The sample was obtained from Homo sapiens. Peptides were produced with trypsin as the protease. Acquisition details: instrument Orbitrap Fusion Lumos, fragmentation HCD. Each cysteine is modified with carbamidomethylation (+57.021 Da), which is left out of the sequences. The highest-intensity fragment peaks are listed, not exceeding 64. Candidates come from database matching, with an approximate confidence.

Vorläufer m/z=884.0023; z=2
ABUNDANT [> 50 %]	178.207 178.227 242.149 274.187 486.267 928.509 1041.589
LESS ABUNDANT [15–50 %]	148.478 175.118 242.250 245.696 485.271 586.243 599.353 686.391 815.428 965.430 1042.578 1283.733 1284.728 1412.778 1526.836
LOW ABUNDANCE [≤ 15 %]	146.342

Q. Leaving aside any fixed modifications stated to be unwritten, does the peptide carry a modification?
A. Yes (a diglycine remnant of ubiquitin on K5).

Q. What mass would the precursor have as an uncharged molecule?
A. Evaluating 2 × (m/z − 1.00728) gives 1765.990 Da.

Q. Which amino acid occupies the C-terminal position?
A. The residue is arginine (R).

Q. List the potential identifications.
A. LQLEK[+114.0429]LLESLPDVR
Confidence: near certain, 99%
Next best: none found

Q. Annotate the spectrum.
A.
175.118: y1+
242.149: b2+
274.187: y2+
485.271: internal LEK[+114.0429]
486.267: y4+
599.353: y5+
686.391: y6+
815.428: y7+
928.509: y8+
1041.589: y9+
1283.733: y10+
1284.728: y10+ isotope
1412.778: y11+

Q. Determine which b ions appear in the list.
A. b2.

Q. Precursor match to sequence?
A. Referenced to the computed m/z of 884.0042, the error is -2.1 ppm.